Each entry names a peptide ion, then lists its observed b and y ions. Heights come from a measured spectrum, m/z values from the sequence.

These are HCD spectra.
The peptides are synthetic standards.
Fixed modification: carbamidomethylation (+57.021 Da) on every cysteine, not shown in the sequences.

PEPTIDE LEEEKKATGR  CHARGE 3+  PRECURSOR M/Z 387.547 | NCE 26
175.12 20 y1
232.14 40 y2
243.13 130 b2
330.71 200 y6(2+)
333.19 110 y3
395.23 90 y7(2+)
404.23 270 y4
459.75 450 y8(2+)
524.28 999 y9(2+)
532.32 220 y5
660.42 70 y6

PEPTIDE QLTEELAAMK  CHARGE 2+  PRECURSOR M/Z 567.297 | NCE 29
147.11 260 y1
242.15 160 b2
278.15 220 y2
343.20 40 b3
349.19 230 y3
420.23 280 y4
446.73 130 y8(2+)
533.31 310 y5
662.35 509 y6
791.40 440 y7
856.44 10 b8
892.44 999 y8
1005.53 80 y9

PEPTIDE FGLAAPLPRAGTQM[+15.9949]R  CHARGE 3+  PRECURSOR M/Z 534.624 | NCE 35
175.12 111 y1
205.10 555 b2
276.13 95 y4(2+)
318.18 317 b3
389.22 95 b4
460.26 16 b5
466.74 127 y8(2+)
523.28 48 y9(2+)
526.31 32 b11(2+)
571.81 999 y10(2+)
607.33 571 y11(2+)
642.85 856 y12(2+)
699.39 159 y13(2+)
727.90 365 y14(2+)

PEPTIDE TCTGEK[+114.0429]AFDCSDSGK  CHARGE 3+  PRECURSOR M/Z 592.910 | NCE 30
147.11 160 y1
204.13 140 y2
262.09 629 b2
291.17 300 y3
396.17 60 b6(2+)
406.19 160 y4
493.23 310 y5
549.20 120 b5
614.77 260 y10(2+)
653.26 649 y6
679.29 80 y11(2+)
707.80 260 y12(2+)
758.32 719 y13(2+)
768.28 999 y7
791.34 90 b6
838.34 140 y14(2+)
862.37 160 b7
915.35 889 y8
986.39 699 y9

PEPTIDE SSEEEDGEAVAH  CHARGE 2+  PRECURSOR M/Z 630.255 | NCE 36
156.08 989 y1
175.07 300 b2
227.11 999 y2
304.11 110 b3
326.18 270 y3
397.22 280 y4
433.16 100 b4
526.26 60 y5
583.28 330 y6
698.31 310 y7
827.35 240 y8
956.40 150 y9
1085.44 60 y10

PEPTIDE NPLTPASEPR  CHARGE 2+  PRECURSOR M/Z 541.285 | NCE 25
212.10 120 b2
272.17 130 y2
325.19 220 b3
328.67 120 y6(2+)
379.20 20 y7(2+)
426.23 310 b4
484.26 150 y9(2+)
488.25 30 y4
559.28 30 y5
656.34 999 y6
757.38 380 y7
810.40 20 b8
870.47 80 y8

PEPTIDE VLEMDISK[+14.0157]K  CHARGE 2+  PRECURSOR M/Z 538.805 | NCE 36
147.11 60 y1
213.16 480 b2
289.22 150 y2
342.20 90 b3
368.21 50 y6(2+)
376.26 340 y3
432.73 80 y7(2+)
489.27 120 y8(2+)
489.34 390 y4
588.27 30 b5
604.37 310 y5
735.41 589 y6
864.45 999 y7
977.53 270 y8

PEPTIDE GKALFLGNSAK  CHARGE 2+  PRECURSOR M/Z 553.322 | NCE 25
147.11 100 y1
186.12 999 b2
218.15 40 y2
257.16 320 b3
305.18 50 y3
370.24 430 b4
419.22 50 y4
476.25 460 y5
517.31 200 b5
524.81 100 y10(2+)
589.33 490 y6
630.40 170 b6
687.42 20 b7
736.40 829 y7
801.46 20 b8
849.48 500 y8
888.49 20 b9
920.52 989 y9
959.53 60 b10

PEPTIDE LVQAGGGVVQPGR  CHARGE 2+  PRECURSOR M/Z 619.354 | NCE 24
175.12 30 y1
213.16 250 b2
232.14 10 y2
329.19 869 y3
341.22 639 b3
412.26 290 b4
457.25 390 y4
469.28 120 b5
513.28 969 y11(2+)
526.30 70 b6
556.32 500 y5
562.81 110 y12(2+)
583.32 70 b7
655.39 130 y6
682.39 210 b8
712.41 200 y7
769.43 380 y8
781.46 170 b9
826.45 999 y9
897.49 829 y10
909.52 220 b10
1025.55 310 y11